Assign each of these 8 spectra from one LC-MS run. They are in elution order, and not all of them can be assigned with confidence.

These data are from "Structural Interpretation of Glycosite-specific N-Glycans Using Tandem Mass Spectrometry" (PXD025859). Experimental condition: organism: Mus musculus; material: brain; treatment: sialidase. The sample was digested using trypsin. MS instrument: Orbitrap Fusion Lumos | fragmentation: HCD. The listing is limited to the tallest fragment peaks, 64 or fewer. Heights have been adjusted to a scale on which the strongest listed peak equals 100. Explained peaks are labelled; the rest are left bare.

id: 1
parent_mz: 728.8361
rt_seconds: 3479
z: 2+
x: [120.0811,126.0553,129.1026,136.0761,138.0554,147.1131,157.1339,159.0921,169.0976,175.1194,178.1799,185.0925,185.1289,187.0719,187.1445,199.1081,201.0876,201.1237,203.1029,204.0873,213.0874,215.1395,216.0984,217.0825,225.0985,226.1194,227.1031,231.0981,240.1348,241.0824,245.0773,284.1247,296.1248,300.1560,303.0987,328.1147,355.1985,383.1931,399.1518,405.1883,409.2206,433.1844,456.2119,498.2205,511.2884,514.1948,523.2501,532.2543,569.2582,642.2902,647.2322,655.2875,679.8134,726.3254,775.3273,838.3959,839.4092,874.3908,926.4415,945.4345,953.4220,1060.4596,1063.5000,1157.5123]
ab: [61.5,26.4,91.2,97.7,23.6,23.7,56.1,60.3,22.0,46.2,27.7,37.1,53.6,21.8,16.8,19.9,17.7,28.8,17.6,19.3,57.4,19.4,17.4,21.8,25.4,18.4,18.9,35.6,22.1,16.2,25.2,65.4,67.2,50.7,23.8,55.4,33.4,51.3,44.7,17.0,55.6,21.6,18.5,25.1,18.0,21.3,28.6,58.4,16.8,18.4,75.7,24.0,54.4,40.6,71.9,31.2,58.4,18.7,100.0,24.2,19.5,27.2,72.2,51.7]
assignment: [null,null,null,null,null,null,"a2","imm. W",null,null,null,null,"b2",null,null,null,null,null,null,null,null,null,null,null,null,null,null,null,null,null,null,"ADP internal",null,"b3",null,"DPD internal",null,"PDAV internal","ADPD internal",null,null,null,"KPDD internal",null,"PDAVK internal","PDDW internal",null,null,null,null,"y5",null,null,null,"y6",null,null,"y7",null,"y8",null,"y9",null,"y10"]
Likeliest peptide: IADPDAVKPDDWD - 0.99

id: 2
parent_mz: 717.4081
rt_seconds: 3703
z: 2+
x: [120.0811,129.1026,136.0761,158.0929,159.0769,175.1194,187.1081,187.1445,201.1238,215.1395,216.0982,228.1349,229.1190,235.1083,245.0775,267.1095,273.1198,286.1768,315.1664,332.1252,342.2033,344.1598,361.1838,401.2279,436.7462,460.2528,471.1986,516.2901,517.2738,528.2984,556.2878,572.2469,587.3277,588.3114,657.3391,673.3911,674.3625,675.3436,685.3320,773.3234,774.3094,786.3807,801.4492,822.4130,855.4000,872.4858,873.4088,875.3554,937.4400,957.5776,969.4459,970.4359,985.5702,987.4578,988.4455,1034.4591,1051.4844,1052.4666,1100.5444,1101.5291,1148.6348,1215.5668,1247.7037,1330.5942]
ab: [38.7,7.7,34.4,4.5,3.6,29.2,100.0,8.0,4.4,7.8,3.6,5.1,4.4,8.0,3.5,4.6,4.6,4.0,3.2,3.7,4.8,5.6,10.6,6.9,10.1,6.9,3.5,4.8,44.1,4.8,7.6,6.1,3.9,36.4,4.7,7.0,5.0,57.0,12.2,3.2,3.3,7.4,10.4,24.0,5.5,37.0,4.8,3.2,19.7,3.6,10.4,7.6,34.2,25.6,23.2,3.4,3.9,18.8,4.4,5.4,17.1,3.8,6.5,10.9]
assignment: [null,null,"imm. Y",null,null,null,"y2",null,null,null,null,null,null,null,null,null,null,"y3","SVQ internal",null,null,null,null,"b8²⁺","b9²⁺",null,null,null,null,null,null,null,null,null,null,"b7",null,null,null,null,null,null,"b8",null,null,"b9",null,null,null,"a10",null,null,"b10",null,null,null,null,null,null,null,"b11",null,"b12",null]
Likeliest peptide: KGSITSVQAIYVPA - 0.80 or another sequence or form - 0.20

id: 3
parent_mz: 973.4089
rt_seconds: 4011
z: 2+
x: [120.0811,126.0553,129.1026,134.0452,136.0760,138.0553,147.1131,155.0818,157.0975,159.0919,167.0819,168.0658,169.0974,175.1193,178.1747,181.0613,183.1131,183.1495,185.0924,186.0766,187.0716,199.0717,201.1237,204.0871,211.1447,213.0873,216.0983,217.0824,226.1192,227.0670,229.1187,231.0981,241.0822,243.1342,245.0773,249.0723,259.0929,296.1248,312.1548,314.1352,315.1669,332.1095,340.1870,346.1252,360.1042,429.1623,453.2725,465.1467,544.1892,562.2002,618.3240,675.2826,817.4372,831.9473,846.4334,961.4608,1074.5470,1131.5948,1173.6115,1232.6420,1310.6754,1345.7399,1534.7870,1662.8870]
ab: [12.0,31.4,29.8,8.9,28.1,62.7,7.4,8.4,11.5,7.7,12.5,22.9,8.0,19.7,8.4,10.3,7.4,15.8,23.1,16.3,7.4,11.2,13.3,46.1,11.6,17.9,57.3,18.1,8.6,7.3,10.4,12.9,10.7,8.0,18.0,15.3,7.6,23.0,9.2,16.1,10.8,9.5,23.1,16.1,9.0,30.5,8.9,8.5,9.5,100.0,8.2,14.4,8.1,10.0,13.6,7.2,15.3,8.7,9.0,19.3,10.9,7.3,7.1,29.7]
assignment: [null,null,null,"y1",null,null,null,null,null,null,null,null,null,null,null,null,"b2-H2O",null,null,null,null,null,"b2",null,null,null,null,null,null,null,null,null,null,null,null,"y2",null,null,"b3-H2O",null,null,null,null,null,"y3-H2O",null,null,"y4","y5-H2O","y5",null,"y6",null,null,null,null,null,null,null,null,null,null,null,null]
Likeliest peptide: VTEDENDEPIEIPSEDD - 0.90

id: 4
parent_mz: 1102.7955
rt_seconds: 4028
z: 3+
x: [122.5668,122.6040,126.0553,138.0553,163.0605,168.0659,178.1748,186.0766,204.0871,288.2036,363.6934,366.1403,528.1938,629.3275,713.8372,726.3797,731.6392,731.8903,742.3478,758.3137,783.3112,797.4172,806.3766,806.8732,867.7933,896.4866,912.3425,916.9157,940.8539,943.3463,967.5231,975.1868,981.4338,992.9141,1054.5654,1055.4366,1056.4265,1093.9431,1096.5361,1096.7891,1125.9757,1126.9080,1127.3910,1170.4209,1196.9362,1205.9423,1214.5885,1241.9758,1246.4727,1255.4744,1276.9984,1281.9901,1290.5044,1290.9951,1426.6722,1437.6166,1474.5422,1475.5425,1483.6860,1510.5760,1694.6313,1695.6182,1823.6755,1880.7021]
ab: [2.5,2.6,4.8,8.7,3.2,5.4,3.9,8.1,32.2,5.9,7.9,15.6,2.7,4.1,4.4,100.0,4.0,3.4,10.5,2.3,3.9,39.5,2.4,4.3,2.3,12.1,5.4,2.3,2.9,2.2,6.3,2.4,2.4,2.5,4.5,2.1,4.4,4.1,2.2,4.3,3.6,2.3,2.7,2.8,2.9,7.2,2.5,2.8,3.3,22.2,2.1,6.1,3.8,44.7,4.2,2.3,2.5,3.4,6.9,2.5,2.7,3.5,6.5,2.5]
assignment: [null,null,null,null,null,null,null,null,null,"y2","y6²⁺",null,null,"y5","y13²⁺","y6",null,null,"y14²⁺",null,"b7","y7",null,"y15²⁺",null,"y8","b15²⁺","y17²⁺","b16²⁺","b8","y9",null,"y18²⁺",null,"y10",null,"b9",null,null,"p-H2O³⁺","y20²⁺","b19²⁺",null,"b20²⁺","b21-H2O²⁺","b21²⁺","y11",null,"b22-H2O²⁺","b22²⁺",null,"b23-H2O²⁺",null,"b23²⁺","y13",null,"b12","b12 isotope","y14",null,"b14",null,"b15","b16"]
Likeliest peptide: GHC[Carbamidomethyl]Q[Deamidated]EGLC[Carbamidomethyl]IC[Carbamidomethyl]EEGYQ[Deamidated]GPDC[Carbamidomethyl]SAVAPPEDLR - 0.90

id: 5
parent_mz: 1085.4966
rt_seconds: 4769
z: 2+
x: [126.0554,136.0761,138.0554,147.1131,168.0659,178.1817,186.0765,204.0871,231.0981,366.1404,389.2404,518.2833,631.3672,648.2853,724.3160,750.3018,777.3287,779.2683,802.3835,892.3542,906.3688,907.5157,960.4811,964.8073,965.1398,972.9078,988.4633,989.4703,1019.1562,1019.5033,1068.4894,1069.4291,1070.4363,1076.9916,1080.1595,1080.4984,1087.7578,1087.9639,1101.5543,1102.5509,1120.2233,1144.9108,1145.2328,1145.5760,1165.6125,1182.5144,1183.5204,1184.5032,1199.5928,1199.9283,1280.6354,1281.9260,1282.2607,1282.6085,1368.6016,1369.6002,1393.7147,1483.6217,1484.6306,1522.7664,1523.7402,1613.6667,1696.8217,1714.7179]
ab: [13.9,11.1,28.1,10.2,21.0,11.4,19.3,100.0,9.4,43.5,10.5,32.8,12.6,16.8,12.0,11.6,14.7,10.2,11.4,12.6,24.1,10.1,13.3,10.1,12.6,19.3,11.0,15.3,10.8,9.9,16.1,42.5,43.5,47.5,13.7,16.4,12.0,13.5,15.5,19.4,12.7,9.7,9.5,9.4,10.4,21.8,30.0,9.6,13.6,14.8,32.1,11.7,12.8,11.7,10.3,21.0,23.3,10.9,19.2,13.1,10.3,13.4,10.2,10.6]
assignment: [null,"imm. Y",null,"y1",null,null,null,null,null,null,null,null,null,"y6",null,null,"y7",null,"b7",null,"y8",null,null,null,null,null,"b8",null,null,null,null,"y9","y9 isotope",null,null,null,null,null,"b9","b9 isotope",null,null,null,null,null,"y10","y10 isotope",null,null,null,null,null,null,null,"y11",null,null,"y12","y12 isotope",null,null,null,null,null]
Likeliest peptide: LLTETEDWLYEEGEDQ[Deamidated]AK - 0.80 or another sequence or form - 0.20

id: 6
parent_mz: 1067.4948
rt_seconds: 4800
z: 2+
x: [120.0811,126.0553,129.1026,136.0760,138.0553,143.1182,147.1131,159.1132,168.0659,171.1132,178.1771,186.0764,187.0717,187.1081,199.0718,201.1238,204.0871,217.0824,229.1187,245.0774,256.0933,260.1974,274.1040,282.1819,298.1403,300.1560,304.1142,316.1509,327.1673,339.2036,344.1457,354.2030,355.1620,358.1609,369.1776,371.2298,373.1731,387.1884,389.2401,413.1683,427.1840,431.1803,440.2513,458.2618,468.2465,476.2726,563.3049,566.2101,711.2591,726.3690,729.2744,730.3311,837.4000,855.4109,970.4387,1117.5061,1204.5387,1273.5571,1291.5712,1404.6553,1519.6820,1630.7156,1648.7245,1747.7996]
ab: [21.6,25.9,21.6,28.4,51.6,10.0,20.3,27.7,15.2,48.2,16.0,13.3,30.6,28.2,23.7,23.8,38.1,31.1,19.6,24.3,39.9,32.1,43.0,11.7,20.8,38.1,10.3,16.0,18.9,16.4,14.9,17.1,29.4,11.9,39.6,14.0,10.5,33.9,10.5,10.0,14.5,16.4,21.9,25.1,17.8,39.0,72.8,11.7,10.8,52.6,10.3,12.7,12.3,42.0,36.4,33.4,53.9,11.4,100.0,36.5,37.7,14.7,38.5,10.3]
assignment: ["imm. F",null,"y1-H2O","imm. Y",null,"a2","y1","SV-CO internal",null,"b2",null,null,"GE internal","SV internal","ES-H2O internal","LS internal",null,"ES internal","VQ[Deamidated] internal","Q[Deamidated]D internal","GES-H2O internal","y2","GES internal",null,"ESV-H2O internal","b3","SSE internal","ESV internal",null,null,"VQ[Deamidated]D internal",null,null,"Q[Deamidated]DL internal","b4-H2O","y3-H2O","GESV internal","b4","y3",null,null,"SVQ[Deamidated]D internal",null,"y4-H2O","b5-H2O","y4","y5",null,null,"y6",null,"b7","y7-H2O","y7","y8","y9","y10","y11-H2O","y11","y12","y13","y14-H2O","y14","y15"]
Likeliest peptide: LGESVQ[Deamidated]DLSSFDEYSSELK - 0.99

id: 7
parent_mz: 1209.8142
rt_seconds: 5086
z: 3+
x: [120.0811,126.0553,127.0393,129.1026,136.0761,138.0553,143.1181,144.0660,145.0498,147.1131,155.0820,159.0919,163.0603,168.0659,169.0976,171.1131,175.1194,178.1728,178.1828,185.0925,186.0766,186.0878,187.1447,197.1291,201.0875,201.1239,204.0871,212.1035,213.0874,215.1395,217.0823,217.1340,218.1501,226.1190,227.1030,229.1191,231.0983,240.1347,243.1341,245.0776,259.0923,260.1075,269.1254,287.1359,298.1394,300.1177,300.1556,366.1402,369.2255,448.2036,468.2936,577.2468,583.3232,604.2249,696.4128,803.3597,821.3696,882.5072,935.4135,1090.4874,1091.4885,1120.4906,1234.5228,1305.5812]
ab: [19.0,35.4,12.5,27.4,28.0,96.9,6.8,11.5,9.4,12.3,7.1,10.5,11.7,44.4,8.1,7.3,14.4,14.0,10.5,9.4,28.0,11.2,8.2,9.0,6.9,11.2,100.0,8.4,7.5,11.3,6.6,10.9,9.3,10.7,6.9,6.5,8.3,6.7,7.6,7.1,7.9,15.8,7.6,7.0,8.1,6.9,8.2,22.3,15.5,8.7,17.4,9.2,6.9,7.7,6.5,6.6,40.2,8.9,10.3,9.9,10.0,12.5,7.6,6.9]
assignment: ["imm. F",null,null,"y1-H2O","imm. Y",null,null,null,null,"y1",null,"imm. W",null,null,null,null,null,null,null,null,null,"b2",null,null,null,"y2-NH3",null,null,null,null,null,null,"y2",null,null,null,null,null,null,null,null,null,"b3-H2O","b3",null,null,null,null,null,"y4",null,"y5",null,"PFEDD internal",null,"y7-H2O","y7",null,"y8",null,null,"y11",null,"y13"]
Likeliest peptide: GQTYAT[Phospho]EWSDDESGNPFGGNEANGGANPFEDDAK - 0.40 or GQTY[Phospho]ATEWSDDESGNPFGGNEANGGANPFEDDAK - 0.20 or GQTYATEWS[Phospho]DDESGNPFGGNEANGGANPFEDDAK - 0.20 or GQTYATEWSDDES[Phospho]GNPFGGNEANGGANPFEDDAK - 0.05 or another sequence or form - 0.15
The doubt is over which residue is modified.

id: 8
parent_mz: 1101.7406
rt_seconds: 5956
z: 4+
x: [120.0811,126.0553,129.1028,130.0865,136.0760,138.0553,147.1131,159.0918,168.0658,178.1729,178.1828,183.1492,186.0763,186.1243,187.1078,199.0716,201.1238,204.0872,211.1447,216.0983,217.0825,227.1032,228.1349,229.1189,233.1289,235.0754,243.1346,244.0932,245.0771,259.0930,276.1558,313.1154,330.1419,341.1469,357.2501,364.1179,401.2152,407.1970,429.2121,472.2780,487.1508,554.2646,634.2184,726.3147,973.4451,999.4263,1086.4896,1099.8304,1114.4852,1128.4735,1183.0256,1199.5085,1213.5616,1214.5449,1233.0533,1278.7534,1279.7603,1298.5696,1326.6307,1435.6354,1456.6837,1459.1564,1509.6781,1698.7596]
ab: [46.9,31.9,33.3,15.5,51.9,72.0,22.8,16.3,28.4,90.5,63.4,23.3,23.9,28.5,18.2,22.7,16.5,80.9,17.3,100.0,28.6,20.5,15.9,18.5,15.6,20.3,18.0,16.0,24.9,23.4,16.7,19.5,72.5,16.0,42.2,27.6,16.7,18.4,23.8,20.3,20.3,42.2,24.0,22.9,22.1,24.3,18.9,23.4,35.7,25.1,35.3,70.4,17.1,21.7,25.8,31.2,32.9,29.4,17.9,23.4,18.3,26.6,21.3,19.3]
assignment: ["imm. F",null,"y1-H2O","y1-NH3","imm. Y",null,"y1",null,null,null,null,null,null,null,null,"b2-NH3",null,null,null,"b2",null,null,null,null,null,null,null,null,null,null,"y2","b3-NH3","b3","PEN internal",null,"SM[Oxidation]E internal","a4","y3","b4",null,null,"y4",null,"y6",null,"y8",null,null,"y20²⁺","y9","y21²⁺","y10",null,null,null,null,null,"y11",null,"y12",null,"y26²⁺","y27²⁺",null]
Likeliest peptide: SQNVSM[Oxidation]ESEVYDTPENIVHGSGSQ[Deamidated]LFDHVAEC[Carbamidomethyl]LGDFMEK isolated at M+1 - 0.80 or SQNVSM[Oxidation]ESEVYDTPEN[Deamidated]IVHGSGSQLFDHVAEC[Carbamidomethyl]LGDFMEK isolated at M+1 - 0.05